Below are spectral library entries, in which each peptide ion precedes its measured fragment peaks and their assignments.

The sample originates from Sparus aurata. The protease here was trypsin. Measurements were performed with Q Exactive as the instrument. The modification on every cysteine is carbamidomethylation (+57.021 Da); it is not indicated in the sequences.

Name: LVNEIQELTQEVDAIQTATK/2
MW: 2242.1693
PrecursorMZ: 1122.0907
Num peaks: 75
166.96 8
171.49 8
173.06 8
182.61 7
185.13 10 int AI
185.16 23 a2
196.44 9
213.16 18 b2
226.08 12 int NE-H2O
230.11 14 int TQ
233.59 7
241.08 8
242.15 11 int IQ
244.09 70 int NE
248.16 11 y2
258.11 11 int QE
262.67 7
269.94 8
312.16 11
319.20 13 y3
327.20 41 b3
329.18 10
339.17 15 int NEI-H2O
343.16 19 int VNE
357.18 53 int NEI
371.16 12
371.19 22 int EIQ
382.14 9
411.22 11
412.91 10
420.24 31 y4
428.25 14 a4
438.23 13 b4-H2O
439.22 22 b4-NH3
442.00 14
456.24 96 b4
470.26 15
524.31 15
530.29 11 y5-H2O
531.28 14 y5-NH3
541.33 18 a5
548.30 56 y5
560.19 11
569.33 26 b5
595.30 13
614.27 11
661.39 29 y6
711.33 10
727.35 8
732.42 49 y7
781.41 11
815.27 9
826.42 37 b7
847.45 58 y8
939.51 14 b8
941.49 9
946.52 39 y9
1009.88 10
1075.56 55 y10
1186.59 22 y11-NH3
1203.62 30 y11
1224.38 10
1226.59 10
1286.66 12 y12-H2O
1304.67 100 y12
1399.74 9 y13-H2O
1417.75 45 y13
1473.67 12
1528.79 18 y14-H2O
1546.80 48 y14
1657.83 47 y15-NH3
1674.85 52 y15
1767.55 11
1787.92 14 y16
1789.97 13
Confidence in the match: secure, 99%

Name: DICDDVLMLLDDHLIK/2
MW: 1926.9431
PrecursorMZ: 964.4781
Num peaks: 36
133.04 40 immonium C(cam)
144.33 23
147.11 26 y1
156.57 19
159.09 18
165.82 19
167.89 18
196.45 30
201.12 82 a2
218.23 19
251.15 20 int HL
259.64 20
276.06 62 int CD
354.83 25
361.97 19
389.15 26 b3
391.09 100 int CDD
462.17 25
490.16 33 int CDDV
510.34 41 y4
580.88 21
619.20 33 b5
707.37 33
718.27 29 b6
740.39 29 y6
775.88 21
838.41 28
853.47 36 y7
951.49 35
953.29 22
966.56 43 y8
1097.60 68 y9
1210.68 59 y10
1212.69 27
1309.76 23 y11
1885.24 30
Confidence in the match: secure, 98%

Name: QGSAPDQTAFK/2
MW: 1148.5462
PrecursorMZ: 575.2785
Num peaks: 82
84.04 35 immonium Q-NH3
84.08 64 immonium K-NH3
86.10 100
87.63 6
88.86 6
92.65 36
98.39 7
101.07 29 a1
102.06 25
104.05 8
110.07 34
115.09 16
120.08 30 immonium F
120.81 6
129.07 9
129.10 88 y1-H2O
130.09 36 y1-NH3
130.10 7
133.04 7
134.32 7
136.08 24
139.11 7
141.07 10
147.11 60 y1
147.24 7
153.95 7
155.08 13
156.16 7
157.10 8
157.13 13
158.09 9 a2
159.08 8
168.08 12 b2-H2O
169.06 16 b2-NH3
169.10 8
172.64 6
173.13 34
175.12 30
183.15 12
185.13 15
186.09 11 b2
199.07 8
199.18 7
201.12 19
213.09 13
215.14 15
218.76 8
226.15 29
230.11 7
234.14 16
244.09 7
255.11 16 b3-H2O
256.09 15 b3-NH3
258.14 9
281.12 15
288.20 13
294.18 14 y2
296.13 7
299.13 16
326.15 12 b4-H2O
341.14 16 int PDQ
399.21 8
403.70 27 y7++
442.00 10
466.27 16 y4
469.21 8
538.22 11 b6-H2O
566.27 28 precursor-H2O++
566.78 31 precursor-H2O++ isotope
569.27 10
594.32 10 y5
616.09 7
665.29 10
670.26 8
709.35 18 y6
736.60 7
776.38 9
806.40 48 y7
873.37 7
878.41 25
1021.49 9 y10
1038.52 8
Confidence in the match: secure, 99%

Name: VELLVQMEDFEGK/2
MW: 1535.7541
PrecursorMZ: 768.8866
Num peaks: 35
116.92 11
129.10 27 y1-H2O
132.08 24
144.15 13
144.32 13
147.11 18 y1
150.76 8
177.59 11
185.16 17
196.44 15
199.18 52 int LL-CO
201.12 28 a2
204.13 14 y2
226.08 19
227.17 30 int LL
229.12 100 b2
243.11 29
269.25 10
333.18 12 y3
341.22 11 int LVQ
342.20 69 b3
441.27 14
441.98 15
456.32 42
550.88 11
785.77 22
855.35 29 y7
900.86 12
966.38 25 y8-NH3
1066.57 26
1067.58 50
1069.56 20
1082.48 35 y9
1265.10 13
1308.66 15
Confidence in the match: secure, 99%